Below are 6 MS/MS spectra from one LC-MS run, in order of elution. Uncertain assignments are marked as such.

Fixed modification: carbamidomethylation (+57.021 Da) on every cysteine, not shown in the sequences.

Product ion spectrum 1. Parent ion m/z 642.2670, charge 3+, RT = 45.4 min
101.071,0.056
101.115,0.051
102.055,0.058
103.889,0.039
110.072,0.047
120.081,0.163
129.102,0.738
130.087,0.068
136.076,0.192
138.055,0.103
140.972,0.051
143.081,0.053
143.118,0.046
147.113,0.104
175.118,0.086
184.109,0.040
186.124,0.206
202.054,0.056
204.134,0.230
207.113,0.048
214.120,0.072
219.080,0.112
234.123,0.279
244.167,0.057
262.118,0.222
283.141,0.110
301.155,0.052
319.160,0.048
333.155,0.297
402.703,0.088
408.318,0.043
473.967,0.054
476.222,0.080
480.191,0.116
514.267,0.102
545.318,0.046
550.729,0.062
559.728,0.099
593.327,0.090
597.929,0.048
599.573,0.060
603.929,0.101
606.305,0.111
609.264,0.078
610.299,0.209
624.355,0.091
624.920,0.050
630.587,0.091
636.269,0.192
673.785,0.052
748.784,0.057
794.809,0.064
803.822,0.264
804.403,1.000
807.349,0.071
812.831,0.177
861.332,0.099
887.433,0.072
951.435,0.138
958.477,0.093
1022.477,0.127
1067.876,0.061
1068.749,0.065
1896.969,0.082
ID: DGKYDLDFKEENNDGK + a calcium ion in place of two protons (+37.947 Da) (site open) - tentative, 40%
Explained peaks:
101.071,0.056 "n/a"
101.115,0.051 "n/a"
102.055,0.058 "imm(E)"
103.889,0.039 "n/a"
110.072,0.047 "n/a"
120.081,0.163 "imm(F)"
129.102,0.738 "y1-H2O"
130.087,0.068 "y1-NH3"
136.076,0.192 "imm(Y)"
138.055,0.103 "n/a"
140.972,0.051 "n/a"
143.081,0.053 "n/a"
143.118,0.046 "n/a"
147.113,0.104 "y1"
175.118,0.086 "n/a"
184.109,0.040 "n/a"
186.124,0.206 "y2-H2O"
202.054,0.056 "n/a"
204.134,0.230 "y2"
207.113,0.048 "n/a"
214.120,0.072 "n/a"
219.080,0.112 "n/a"
234.123,0.279 "n/a"
244.167,0.057 "n/a"
262.118,0.222 "n/a"
283.141,0.110 "b3-H2O"
301.155,0.052 "b3"
319.160,0.048 "y3"
333.155,0.297 "n/a"
402.703,0.088 "n/a"
408.318,0.043 "n/a"
473.967,0.054 "n/a"
476.222,0.080 "n/a"
480.191,0.116 "n/a"
514.267,0.102 "n/a"
545.318,0.046 "n/a"
550.729,0.062 "y9-H2O++"
559.728,0.099 "y9++"
593.327,0.090 "n/a"
597.929,0.048 "n/a"
599.573,0.060 "n/a"
603.929,0.101 "y15+++"
606.305,0.111 "n/a"
609.264,0.078 "n/a"
610.299,0.209 "n/a"
624.355,0.091 "n/a"
624.920,0.050 "n/a"
630.587,0.091 "n/a"
636.269,0.192 "parent-H2O+++"
673.785,0.052 "y11++"
748.784,0.057 "n/a"
794.809,0.064 "b13-H2O++"
803.822,0.264 "b13++"
804.403,1.000 "n/a"
807.349,0.071 "b7"
812.831,0.177 "y13++"
861.332,0.099 "b14++"
887.433,0.072 "n/a"
951.435,0.138 "n/a"
958.477,0.093 "n/a"
1022.477,0.127 "n/a"
1067.876,0.061 "n/a"
1068.749,0.065 "n/a"
1896.969,0.082 "n/a"

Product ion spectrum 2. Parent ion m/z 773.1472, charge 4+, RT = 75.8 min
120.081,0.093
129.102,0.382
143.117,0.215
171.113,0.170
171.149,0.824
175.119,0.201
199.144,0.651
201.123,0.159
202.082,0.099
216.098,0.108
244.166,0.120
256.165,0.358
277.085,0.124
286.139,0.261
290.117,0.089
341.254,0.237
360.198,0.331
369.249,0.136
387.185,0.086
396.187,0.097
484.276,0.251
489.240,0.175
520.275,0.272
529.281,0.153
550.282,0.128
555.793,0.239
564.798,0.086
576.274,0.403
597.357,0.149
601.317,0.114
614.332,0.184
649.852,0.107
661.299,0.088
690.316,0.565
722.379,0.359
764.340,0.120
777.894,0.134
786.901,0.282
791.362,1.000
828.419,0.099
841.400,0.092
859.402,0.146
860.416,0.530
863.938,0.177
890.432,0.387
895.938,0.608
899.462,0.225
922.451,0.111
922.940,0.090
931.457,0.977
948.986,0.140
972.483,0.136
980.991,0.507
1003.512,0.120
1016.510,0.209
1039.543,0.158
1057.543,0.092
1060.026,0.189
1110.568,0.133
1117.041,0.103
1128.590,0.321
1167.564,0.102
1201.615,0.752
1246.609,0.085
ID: VVGIDLGTTNSAVAAM(+15.99)EGGKPTIVTNSEGQR as its M+1 isotope - confident, 99%
Cleavages seen: 24 of 30
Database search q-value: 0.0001
Protein's organism: Marchantia polymorpha
Order not shown by the fragments: G7-T8, G18-K20, P21-T22, G29-Q30
Explained peaks:
120.081,0.093 "n/a"
129.102,0.382 "n/a"
143.117,0.215 "internal GI-CO"
171.113,0.170 "internal GI"
171.149,0.824 "a2"
175.119,0.201 "y1"
199.144,0.651 "b2"
201.123,0.159 "internal VT"
202.082,0.099 "internal NS"
216.098,0.108 "internal TN"
244.166,0.120 "n/a"
256.165,0.358 "b3"
277.085,0.124 "internal M(+15.99)E"
286.139,0.261 "internal GID"
290.117,0.089 "internal AAM(+15.99)"
341.254,0.237 "a4"
360.198,0.331 "y3"
369.249,0.136 "b4"
387.185,0.086 "internal DLGT"
396.187,0.097 "y7++"
484.276,0.251 "b5"
489.240,0.175 "y4"
520.275,0.272 "n/a"
529.281,0.153 "n/a"
550.282,0.128 "n/a"
555.793,0.239 "n/a"
564.798,0.086 "n/a"
576.274,0.403 "y5"
597.357,0.149 "b6"
601.317,0.114 "y11++"
614.332,0.184 "n/a"
649.852,0.107 "n/a"
661.299,0.088 "n/a"
690.316,0.565 "y6"
722.379,0.359 "y14++"
764.340,0.120 "n/a"
777.894,0.134 "y15-H2O++"
786.901,0.282 "y15++"
791.362,1.000 "y7"
828.419,0.099 "y16-CH4SO++"
841.400,0.092 "n/a"
859.402,0.146 "n/a"
860.416,0.530 "y16++"
863.938,0.177 "y17-CH4SO++"
890.432,0.387 "y8"
895.938,0.608 "y17++"
899.462,0.225 "y18-CH4SO++"
922.451,0.111 "y18-H2O++"
922.940,0.090 "y18-NH3++"
931.457,0.977 "y18++"
948.986,0.140 "y19-CH4SO++"
972.483,0.136 "y19-NH3++"
980.991,0.507 "y19++"
1003.512,0.120 "y9"
1016.510,0.209 "y20++"
1039.543,0.158 "b11-H2O"
1057.543,0.092 "b11"
1060.026,0.189 "y21++"
1110.568,0.133 "b12-H2O"
1117.041,0.103 "y22++"
1128.590,0.321 "b12"
1167.564,0.102 "y23++"
1201.615,0.752 "y11"
1246.609,0.085 "y25++"

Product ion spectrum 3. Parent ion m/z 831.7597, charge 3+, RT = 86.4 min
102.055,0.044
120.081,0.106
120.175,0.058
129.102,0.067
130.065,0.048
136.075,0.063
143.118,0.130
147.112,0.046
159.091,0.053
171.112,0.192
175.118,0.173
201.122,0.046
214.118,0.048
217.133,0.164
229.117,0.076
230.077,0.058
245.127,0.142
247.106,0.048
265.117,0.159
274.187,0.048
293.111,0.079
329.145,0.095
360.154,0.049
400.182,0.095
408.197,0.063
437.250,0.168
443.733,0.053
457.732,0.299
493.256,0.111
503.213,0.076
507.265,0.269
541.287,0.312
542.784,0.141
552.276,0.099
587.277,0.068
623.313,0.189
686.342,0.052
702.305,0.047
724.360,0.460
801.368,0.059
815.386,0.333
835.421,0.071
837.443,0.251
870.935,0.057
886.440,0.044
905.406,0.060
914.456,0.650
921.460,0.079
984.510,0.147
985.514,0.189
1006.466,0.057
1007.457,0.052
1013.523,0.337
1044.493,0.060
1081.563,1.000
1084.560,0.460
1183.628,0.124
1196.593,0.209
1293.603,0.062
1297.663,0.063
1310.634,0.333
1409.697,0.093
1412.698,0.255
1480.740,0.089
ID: LSRDDVEVVAVNDPFLTADYVR - confident, 99%
Cleavages seen: 18 of 21
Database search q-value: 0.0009
Protein's organism: Marchantia polymorpha
Specificity: one end was not made by the enzyme
Order not shown by the fragments: L1-S2, R3-D5
Explained peaks:
102.055,0.044 "imm(E)"
120.081,0.106 "imm(F)"
120.175,0.058 "n/a"
129.102,0.067 "n/a"
130.065,0.048 "n/a"
136.075,0.063 "imm(Y)"
143.118,0.130 "internal VA-CO"
147.112,0.046 "n/a"
159.091,0.053 "n/a"
171.112,0.192 "internal VA"
175.118,0.173 "y1"
201.122,0.046 "b2"
214.118,0.048 "internal VN"
217.133,0.164 "internal PF-CO"
229.117,0.076 "internal VE"
230.077,0.058 "internal ND"
245.127,0.142 "internal PF"
247.106,0.048 "n/a"
265.117,0.159 "n/a"
274.187,0.048 "y2"
293.111,0.079 "n/a"
329.145,0.095 "internal VND"
360.154,0.049 "internal DPF"
400.182,0.095 "internal AVND"
408.197,0.063 "b7++"
437.250,0.168 "y3"
443.733,0.053 "n/a"
457.732,0.299 "b8++"
493.256,0.111 "n/a"
503.213,0.076 "n/a"
507.265,0.269 "b9++"
541.287,0.312 "y9++"
542.784,0.141 "b10++"
552.276,0.099 "y4"
587.277,0.068 "b5"
623.313,0.189 "y5"
686.342,0.052 "b6"
702.305,0.047 "n/a"
724.360,0.460 "y6"
801.368,0.059 "n/a"
815.386,0.333 "b7"
835.421,0.071 "n/a"
837.443,0.251 "y7"
870.935,0.057 "n/a"
886.440,0.044 "n/a"
905.406,0.060 "n/a"
914.456,0.650 "b8"
921.460,0.079 "n/a"
984.510,0.147 "y8"
985.514,0.189 "n/a"
1006.466,0.057 "n/a"
1007.457,0.052 "n/a"
1013.523,0.337 "b9"
1044.493,0.060 "n/a"
1081.563,1.000 "y9"
1084.560,0.460 "b10"
1183.628,0.124 "b11"
1196.593,0.209 "y10"
1293.603,0.062 "y11-NH3"
1297.663,0.063 "b12"
1310.634,0.333 "y11"
1409.697,0.093 "y12"
1412.698,0.255 "b13"
1480.740,0.089 "y13"

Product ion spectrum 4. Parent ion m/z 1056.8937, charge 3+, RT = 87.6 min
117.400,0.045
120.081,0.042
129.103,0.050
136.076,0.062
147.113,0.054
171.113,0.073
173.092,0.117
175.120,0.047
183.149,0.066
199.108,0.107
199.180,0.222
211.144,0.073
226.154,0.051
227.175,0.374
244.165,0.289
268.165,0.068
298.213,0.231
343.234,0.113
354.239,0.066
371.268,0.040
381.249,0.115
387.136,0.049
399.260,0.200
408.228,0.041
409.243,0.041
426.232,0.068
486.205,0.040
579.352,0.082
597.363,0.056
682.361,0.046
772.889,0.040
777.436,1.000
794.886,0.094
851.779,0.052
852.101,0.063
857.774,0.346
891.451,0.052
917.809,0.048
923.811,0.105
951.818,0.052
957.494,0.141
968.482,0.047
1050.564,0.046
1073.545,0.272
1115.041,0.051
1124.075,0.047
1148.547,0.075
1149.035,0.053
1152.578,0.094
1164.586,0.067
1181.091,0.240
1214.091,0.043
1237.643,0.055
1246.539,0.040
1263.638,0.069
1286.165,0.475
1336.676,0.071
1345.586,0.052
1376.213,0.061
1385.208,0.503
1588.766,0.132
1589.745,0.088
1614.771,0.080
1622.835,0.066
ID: LLATPTPLGGTPLYAIPEEDRTQQFDVPK as its M+1 isotope - confident, 99%
Cleavages seen: 15 of 28
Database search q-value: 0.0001
Order not shown by the fragments: P12-L13, Y14-I16, P17-D26
Explained peaks:
117.400,0.045 "n/a"
120.081,0.042 "imm(F)"
129.103,0.050 "y1-H2O"
136.076,0.062 "imm(Y)"
147.113,0.054 "y1"
171.113,0.073 "internal LG"
173.092,0.117 "internal AT"
175.120,0.047 "n/a"
183.149,0.066 "internal PL-CO"
199.108,0.107 "internal TP"
199.180,0.222 "a2"
211.144,0.073 "internal PL"
226.154,0.051 "y2-H2O"
227.175,0.374 "b2"
244.165,0.289 "y2"
268.165,0.068 "internal PLG"
298.213,0.231 "b3"
343.234,0.113 "y3"
354.239,0.066 "n/a"
371.268,0.040 "a4"
381.249,0.115 "b4-H2O"
387.136,0.049 "n/a"
399.260,0.200 "b4"
408.228,0.041 "n/a"
409.243,0.041 "internal PTPL"
426.232,0.068 "internal PLGGT"
486.205,0.040 "n/a"
579.352,0.082 "b6-H2O"
597.363,0.056 "b6"
682.361,0.046 "n/a"
772.889,0.040 "n/a"
777.436,1.000 "n/a"
794.886,0.094 "y13++"
851.779,0.052 "n/a"
852.101,0.063 "n/a"
857.774,0.346 "n/a"
891.451,0.052 "n/a"
917.809,0.048 "n/a"
923.811,0.105 "n/a"
951.818,0.052 "n/a"
957.494,0.141 "y26+++"
968.482,0.047 "y16++"
1050.564,0.046 "parent-H2O+++"
1073.545,0.272 "y18++"
1115.041,0.051 "n/a"
1124.075,0.047 "y19++"
1148.547,0.075 "n/a"
1149.035,0.053 "n/a"
1152.578,0.094 "y20++"
1164.586,0.067 "n/a"
1181.091,0.240 "y21++"
1214.091,0.043 "n/a"
1237.643,0.055 "y22++"
1246.539,0.040 "n/a"
1263.638,0.069 "n/a"
1286.165,0.475 "y23++"
1336.676,0.071 "y24++"
1345.586,0.052 "n/a"
1376.213,0.061 "y25-H2O++"
1385.208,0.503 "y25++"
1588.766,0.132 "y13"
1589.745,0.088 "n/a"
1614.771,0.080 "n/a"
1622.835,0.066 "n/a"

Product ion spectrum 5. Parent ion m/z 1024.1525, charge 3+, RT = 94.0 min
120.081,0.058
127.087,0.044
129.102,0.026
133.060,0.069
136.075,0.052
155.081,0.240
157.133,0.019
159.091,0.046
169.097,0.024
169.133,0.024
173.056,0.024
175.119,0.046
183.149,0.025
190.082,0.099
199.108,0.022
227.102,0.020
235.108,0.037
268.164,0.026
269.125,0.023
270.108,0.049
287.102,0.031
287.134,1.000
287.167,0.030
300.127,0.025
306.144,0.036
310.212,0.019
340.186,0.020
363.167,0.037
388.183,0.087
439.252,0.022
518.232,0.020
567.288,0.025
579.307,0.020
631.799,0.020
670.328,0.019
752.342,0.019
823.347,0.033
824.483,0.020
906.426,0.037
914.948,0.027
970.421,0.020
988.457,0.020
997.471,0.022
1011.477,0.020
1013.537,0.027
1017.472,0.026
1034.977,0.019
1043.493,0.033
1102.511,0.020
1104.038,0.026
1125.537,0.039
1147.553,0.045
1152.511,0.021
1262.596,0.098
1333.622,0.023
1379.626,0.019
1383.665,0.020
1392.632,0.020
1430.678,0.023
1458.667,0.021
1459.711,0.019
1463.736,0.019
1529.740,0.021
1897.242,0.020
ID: GPIENLSDHLADPAVNNAWAYATNFTPGN as its M+1 isotope - leaning, 75% or GPIENLSDHLADPVANNAWAYATNFTPGN as its M+1 isotope - doubtful, 10%
The evidence is split between these peptides.
Explained peaks (top candidate):
120.081,0.058 "imm(F)"
127.087,0.044 "a2"
129.102,0.026 "n/a"
133.060,0.069 "y1"
136.075,0.052 "imm(Y)"
155.081,0.240 "b2"
157.133,0.019 "n/a"
159.091,0.046 "imm(W)"
169.097,0.024 "internal PA"
169.133,0.024 "n/a"
173.056,0.024 "y2-NH3"
175.119,0.046 "n/a"
183.149,0.025 "n/a"
190.082,0.099 "y2"
199.108,0.022 "internal TP"
227.102,0.020 "n/a"
235.108,0.037 "internal AY"
268.164,0.026 "b3"
269.125,0.023 "y3-H2O"
270.108,0.049 "y3-NH3"
287.102,0.031 "n/a"
287.134,1.000 "y3"
287.167,0.030 "n/a"
300.127,0.025 "internal NNA"
306.144,0.036 "internal AYA"
310.212,0.019 "n/a"
340.186,0.020 "internal PIE"
363.167,0.037 "internal TNF"
388.183,0.087 "y4"
439.252,0.022 "n/a"
518.232,0.020 "y5-NH3"
567.288,0.025 "internal PAVNNA"
579.307,0.020 "n/a"
631.799,0.020 "b12++"
670.328,0.019 "n/a"
752.342,0.019 "n/a"
823.347,0.033 "n/a"
824.483,0.020 "n/a"
906.426,0.037 "b18-NH3++"
914.948,0.027 "b18++"
970.421,0.020 "n/a"
988.457,0.020 "n/a"
997.471,0.022 "n/a"
1011.477,0.020 "n/a"
1013.537,0.027 "n/a"
1017.472,0.026 "n/a"
1034.977,0.019 "b20-NH3++"
1043.493,0.033 "b20++"
1102.511,0.020 "n/a"
1104.038,0.026 "n/a"
1125.537,0.039 "n/a"
1147.553,0.045 "b11"
1152.511,0.021 "n/a"
1262.596,0.098 "b12"
1333.622,0.023 "n/a"
1379.626,0.019 "n/a"
1383.665,0.020 "b26-NH3++"
1392.632,0.020 "y26-H2O++"
1430.678,0.023 "b14"
1458.667,0.021 "n/a"
1459.711,0.019 "n/a"
1463.736,0.019 "n/a"
1529.740,0.021 "b15"
1897.242,0.020 "n/a"

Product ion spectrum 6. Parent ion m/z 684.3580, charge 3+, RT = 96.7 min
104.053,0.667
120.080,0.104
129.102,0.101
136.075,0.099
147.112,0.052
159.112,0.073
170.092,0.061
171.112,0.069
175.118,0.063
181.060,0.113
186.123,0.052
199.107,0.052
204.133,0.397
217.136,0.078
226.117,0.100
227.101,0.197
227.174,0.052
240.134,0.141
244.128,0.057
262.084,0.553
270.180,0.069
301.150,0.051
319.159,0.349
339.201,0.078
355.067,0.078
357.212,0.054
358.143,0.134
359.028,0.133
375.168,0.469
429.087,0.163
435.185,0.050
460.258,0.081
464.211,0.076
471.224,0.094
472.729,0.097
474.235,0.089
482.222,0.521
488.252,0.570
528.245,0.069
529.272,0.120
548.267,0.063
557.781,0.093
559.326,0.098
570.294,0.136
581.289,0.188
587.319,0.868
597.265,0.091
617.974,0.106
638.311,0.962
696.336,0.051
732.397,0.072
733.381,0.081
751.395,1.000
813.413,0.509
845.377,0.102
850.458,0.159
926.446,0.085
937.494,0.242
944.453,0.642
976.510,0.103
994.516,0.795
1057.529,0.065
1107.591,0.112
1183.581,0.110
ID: NM(+15.99)IIVPEMIGSVIGVYN(+0.98)GK - confident, 99%
Cleavages seen: 16 of 18
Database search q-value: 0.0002
Order not shown by the fragments: N1-M2, P6-E7
Explained peaks:
104.053,0.667 "imm(M)"
120.080,0.104 "n/a"
129.102,0.101 "y1-H2O"
136.075,0.099 "imm(Y)"
147.112,0.052 "y1"
159.112,0.073 "n/a"
170.092,0.061 "n/a"
171.112,0.069 "internal IG"
175.118,0.063 "n/a"
181.060,0.113 "n/a"
186.123,0.052 "y2-H2O"
199.107,0.052 "internal PE-CO"
204.133,0.397 "y2"
217.136,0.078 "n/a"
226.117,0.100 "internal GSV-H2O"
227.101,0.197 "internal PE"
227.174,0.052 "internal II"
240.134,0.141 "n/a"
244.128,0.057 "internal GSV"
262.084,0.553 "b2"
270.180,0.069 "internal VIG"
301.150,0.051 "y3-H2O"
319.159,0.349 "y3"
339.201,0.078 "n/a"
355.067,0.078 "n/a"
357.212,0.054 "internal IGSV"
358.143,0.134 "b3-NH3"
359.028,0.133 "n/a"
375.168,0.469 "b3"
429.087,0.163 "n/a"
435.185,0.050 "internal GVYN(+0.98)"
460.258,0.081 "a4"
464.211,0.076 "y4-H2O"
471.224,0.094 "b4-NH3"
472.729,0.097 "n/a"
474.235,0.089 "n/a"
482.222,0.521 "y4"
488.252,0.570 "b4"
528.245,0.069 "internal PEMIG"
529.272,0.120 "n/a"
548.267,0.063 "n/a"
557.781,0.093 "n/a"
559.326,0.098 "a5"
570.294,0.136 "b5-NH3"
581.289,0.188 "y5"
587.319,0.868 "b5"
597.265,0.091 "n/a"
617.974,0.106 "n/a"
638.311,0.962 "y6"
696.336,0.051 "n/a"
732.397,0.072 "n/a"
733.381,0.081 "n/a"
751.395,1.000 "y7"
813.413,0.509 "b7"
845.377,0.102 "n/a"
850.458,0.159 "y8"
926.446,0.085 "b8-H2O"
937.494,0.242 "y9"
944.453,0.642 "b8"
976.510,0.103 "y10-H2O"
994.516,0.795 "y10"
1057.529,0.065 "b9"
1107.591,0.112 "y11"
1183.581,0.110 "b11-H2O"

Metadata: Material from Marchantia polymorpha was analysed. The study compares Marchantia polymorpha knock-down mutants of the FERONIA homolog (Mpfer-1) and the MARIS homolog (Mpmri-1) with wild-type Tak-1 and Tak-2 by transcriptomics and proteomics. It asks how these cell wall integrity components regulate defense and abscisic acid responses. Experimental condition: run type: fraction series; material: thallus with rhizoids; pooled conditions: Tak-1, Tak-2, Mpfer-1, Mpmri-1; extract: strong cation exchange fractionation; fraction: SCX fraction 7. Cleaved with trypsin. Acquisition details: instrument Q Exactive Plus, fragmentation HCD.